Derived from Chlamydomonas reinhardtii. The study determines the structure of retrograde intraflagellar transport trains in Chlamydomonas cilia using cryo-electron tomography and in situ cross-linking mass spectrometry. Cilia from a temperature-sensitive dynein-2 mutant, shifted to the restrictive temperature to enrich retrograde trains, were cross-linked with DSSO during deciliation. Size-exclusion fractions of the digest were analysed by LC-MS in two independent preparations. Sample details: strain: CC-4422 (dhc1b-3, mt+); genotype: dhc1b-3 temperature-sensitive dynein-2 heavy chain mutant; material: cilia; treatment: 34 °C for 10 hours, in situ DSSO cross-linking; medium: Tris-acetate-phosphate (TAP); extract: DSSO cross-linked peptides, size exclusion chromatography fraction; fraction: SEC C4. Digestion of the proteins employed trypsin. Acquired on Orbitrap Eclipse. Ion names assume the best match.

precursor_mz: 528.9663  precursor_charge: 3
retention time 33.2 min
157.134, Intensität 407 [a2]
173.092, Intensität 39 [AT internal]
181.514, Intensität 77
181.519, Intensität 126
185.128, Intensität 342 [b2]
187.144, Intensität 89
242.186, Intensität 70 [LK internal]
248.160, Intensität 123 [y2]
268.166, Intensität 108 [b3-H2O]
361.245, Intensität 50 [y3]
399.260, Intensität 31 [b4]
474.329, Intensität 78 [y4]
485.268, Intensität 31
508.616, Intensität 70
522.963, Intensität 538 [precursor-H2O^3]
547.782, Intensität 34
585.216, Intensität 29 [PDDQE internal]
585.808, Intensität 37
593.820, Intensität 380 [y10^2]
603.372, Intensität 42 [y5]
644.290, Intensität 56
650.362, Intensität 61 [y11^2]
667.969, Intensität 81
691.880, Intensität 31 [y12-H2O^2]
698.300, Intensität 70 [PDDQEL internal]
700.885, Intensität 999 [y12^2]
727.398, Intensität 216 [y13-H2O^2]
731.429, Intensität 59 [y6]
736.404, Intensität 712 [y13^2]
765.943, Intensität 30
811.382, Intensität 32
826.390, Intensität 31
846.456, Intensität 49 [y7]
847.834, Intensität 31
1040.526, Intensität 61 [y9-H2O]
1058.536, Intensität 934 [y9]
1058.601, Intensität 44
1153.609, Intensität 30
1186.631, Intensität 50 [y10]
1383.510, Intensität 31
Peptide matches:
1. IATLKPDDQELLTK: confident
Modifications: none
Bonds covered: 11 of 13
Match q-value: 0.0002
From protein: Alpha-tubulin N-acetyltransferase (CHLRE_07g345150v5, A0A2K3DKX5)
Species: Chlamydomonas reinhardtii
Measured neutral mass: 1583.877 Da